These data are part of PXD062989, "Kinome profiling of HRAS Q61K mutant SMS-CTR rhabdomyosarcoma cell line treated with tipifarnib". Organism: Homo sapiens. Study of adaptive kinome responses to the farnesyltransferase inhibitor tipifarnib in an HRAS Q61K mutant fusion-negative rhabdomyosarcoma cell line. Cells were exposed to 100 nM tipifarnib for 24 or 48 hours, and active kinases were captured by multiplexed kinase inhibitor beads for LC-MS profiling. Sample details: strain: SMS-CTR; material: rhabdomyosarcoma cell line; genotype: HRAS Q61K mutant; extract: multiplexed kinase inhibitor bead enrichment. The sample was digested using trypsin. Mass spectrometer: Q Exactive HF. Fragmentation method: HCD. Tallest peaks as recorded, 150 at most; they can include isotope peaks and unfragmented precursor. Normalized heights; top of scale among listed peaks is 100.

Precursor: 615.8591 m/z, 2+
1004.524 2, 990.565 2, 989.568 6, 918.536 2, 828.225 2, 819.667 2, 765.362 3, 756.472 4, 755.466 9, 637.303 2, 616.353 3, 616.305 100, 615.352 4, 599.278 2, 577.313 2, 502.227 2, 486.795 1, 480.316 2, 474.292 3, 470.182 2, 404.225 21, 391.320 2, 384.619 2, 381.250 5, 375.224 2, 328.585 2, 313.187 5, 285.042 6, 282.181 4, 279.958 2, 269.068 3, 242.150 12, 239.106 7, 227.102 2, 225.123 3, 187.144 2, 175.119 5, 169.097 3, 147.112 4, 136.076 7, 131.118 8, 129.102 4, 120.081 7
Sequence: LQAYPALVVEK (confident)
Modified residues: none
Precursor mass error: +1.4 ppm
Cleavages seen: 6 of 10
Protein match: DNA-dependent protein kinase catalytic subunit (PRKDC, P78527)
Position in protein: 3439-3449
Taxon: Homo sapiens
Measured neutral mass: 1229.704 Da
Termini: one end was not made by the enzyme
Residues the ladder does not order: L1-Q2, P5-L7, V9-E10
Identified fragments: {"129.102": "y1-H2O", "136.076": "Imm-Y", "147.112": "y1", "225.123": "b2-NH3", "242.150": "b2", "282.181": "int(PAL)", "313.187": "b3", "375.224": "y3", "381.250": "int(PALV)", "474.292": "y4", "480.316": "int(PALVV)", "755.466": "y7", "756.472": "y7 iso1", "918.536": "y8", "989.568": "y9", "990.565": "y9 iso1"}